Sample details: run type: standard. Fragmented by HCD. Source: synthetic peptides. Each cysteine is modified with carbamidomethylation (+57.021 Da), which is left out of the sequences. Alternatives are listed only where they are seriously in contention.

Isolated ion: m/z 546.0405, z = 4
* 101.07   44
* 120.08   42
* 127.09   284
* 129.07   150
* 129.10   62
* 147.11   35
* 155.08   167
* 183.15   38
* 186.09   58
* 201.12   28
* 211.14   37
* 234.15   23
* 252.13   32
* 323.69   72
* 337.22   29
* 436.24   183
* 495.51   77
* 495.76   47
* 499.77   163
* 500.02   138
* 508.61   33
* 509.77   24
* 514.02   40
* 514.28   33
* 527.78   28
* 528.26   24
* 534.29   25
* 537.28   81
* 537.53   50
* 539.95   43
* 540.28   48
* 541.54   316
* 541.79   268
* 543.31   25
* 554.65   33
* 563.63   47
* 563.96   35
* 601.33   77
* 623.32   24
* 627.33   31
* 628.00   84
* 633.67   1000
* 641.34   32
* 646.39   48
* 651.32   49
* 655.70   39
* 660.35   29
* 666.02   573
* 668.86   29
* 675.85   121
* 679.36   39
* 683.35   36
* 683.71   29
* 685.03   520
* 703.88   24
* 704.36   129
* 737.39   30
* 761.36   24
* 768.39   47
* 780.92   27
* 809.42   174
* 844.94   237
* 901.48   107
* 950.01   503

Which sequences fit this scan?
1) GAGPPLAGSHYRGISNPITTSK (0.99)

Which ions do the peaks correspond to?
101.07 a2
127.09 int(GP-CO)
129.07 b2
129.10 y1-H2O
147.11 y1
155.08 int(GP)
183.15 int(PL-CO)
186.09 b3
201.12 int(IS)
211.14 int(PL)
234.15 y2
252.13 int(GPP)
323.69 y6²⁺
436.24 y4
499.77 y19⁴⁺
500.02 y19⁴⁺ iso1
514.02 y20⁴⁺
514.28 y20⁴⁺ iso1
539.95 y15³⁺
541.54 prec-H2O⁴⁺
541.79 prec-NH3⁴⁺
563.63 y16³⁺
601.33 y17³⁺
633.67 y18³⁺
660.35 y12-NH3²⁺
666.02 y19³⁺
668.86 y12²⁺
685.03 y20³⁺
737.39 y13²⁺
768.39 b16²⁺
780.92 y14²⁺
809.42 y15²⁺
844.94 y16²⁺
901.48 y17²⁺
950.01 y18²⁺